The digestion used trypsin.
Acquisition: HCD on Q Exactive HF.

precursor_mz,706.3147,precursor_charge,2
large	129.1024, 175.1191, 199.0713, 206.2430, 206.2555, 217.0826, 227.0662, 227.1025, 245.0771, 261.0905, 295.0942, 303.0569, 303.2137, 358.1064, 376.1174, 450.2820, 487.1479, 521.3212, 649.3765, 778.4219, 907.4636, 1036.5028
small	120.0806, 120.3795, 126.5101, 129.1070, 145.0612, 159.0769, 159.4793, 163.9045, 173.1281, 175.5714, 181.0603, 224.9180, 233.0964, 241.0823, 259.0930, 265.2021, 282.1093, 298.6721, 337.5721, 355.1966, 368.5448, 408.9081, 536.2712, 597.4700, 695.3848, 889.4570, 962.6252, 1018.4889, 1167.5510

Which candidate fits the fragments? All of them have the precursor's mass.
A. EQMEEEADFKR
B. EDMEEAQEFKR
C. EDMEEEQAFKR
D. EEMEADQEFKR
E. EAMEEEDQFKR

EDMEEEQAFKR, listed as C.

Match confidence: 0.99
Matched peaks:
120.08: imm(F)
175.12: y1+
217.08: a2+
227.07: b2-H2O+
233.10: ME-CO internal
241.08: EE-H2O internal
245.08: b2+
259.09: EE internal
261.09: ME internal
303.21: y2+
358.11: b3-H2O+
376.12: b3+
450.28: y3+
487.15: b4-H2O+
521.32: y4+
649.38: y5+
778.42: y6+
889.46: y7-H2O+
907.46: y7+
1018.49: y8-H2O+
1036.50: y8+
1167.55: y9+